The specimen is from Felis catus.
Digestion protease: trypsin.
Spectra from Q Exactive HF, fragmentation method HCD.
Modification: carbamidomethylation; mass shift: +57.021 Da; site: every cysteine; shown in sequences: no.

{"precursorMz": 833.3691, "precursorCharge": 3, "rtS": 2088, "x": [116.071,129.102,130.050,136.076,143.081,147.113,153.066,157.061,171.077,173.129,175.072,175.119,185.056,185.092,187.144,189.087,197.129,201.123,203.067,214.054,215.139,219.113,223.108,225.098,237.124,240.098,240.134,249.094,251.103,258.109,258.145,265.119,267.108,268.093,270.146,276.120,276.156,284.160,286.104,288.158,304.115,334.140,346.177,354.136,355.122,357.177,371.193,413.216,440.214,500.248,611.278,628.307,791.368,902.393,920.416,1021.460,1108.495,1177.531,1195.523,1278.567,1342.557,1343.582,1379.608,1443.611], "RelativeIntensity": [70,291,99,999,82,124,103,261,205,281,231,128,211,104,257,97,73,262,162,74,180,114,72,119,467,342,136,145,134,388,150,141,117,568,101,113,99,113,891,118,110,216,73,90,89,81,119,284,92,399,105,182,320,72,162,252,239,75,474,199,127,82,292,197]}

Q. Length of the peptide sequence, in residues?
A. 22 residues.

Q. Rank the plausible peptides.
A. {"DSTYSLSSTLTM(ox)SSTEYQSHEK": "near certain, 99%"}

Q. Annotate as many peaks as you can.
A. 147.113: y1, 276.156: y2, 413.216: y3, 500.248: y4, 628.307: y5, 791.368: y6, 920.416: y7, 1021.460: y8, 1108.495: y9, 1195.523: y10, 1342.557: y11, 1443.611: y12, 203.067: b2, 304.115: b3, 129.102: y1-H2O, 258.145: y2-H2O, 611.278: y5-NH3, 1278.567: y11-CH4SO, 1379.608: y12-CH4SO, 185.056: b2-H2O, 286.104: b3-H2O, 175.072: a2, 276.120: a3, 171.077: ST-H2O internal, 173.129: SL-CO internal, 187.144: TL-CO internal, 189.087: ST internal, 197.129: TL-H2O internal, 201.123: SL internal, 215.139: TL internal, 223.108: YS-CO internal, 225.098: SH internal, 237.124: TY-CO internal, 251.103: YS internal, 265.119: TY internal, 267.108: HE internal, 270.146: SLS-H2O internal, 288.158: SLS internal, 136.076: Imm-Y

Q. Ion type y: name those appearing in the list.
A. y1, y2, y3, y4, y5, y6, y7, y8, y9, y10, y11 and y12.